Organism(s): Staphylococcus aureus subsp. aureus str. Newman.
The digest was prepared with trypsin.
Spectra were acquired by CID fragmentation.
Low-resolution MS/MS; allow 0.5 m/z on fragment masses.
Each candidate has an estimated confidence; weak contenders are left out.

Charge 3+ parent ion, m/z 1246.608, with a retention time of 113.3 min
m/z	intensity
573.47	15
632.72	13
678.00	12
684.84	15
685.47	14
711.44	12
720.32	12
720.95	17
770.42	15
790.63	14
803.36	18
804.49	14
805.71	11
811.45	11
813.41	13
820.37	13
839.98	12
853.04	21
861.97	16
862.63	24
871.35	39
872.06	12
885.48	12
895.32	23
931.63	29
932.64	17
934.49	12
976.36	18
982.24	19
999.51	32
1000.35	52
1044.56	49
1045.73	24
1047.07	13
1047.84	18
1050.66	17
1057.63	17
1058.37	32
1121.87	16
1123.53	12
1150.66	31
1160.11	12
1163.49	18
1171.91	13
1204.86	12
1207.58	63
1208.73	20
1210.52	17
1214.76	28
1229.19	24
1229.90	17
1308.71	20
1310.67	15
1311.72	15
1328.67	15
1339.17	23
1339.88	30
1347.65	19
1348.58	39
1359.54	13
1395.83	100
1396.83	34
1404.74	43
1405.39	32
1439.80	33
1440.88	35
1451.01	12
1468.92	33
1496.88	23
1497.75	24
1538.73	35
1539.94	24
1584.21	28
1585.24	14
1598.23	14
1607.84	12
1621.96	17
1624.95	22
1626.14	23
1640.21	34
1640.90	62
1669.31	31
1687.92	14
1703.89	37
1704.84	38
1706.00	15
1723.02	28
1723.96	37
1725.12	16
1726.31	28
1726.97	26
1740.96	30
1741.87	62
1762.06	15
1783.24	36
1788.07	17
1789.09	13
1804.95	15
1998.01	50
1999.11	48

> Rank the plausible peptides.
LIHGGHTTDDYTGAVTTPIYQTSTYLQDDIGDLR, probability 0.99

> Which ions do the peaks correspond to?
- y5, 573.47
- y7, 803.36
- y9, 1044.56
- y10, 1207.58
- y11, 1308.71
- y12, 1395.83
- y13, 1496.88
- y14, 1624.95
- y17, 1998.01
- y17++, 999.51
- y31++, 1687.92
- b11, 1210.52
- b13++, 684.84
- b14, 1439.80
- b14++, 720.32
- b15, 1538.73
- b16++, 820.37
- b17, 1740.96
- b17++, 871.35
- b19++, 976.36
- b20++, 1057.63
- b21++, 1121.87
- b25++, 1347.65
- b30++, 1640.21
- b17-H2O++, 861.97
- y9 M+1, 1045.73
- y10 M+1, 1208.73
- y12 M+1, 1396.83
- b14 M+1, 1440.88
- y13 M+1, 1497.75
- y14 M+1, 1626.14
- y17 M+1, 1999.11

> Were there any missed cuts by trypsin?
No.

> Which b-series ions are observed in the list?
b11, b13, b14, b15, b16, b17, b19, b20, b21, b25 and b30.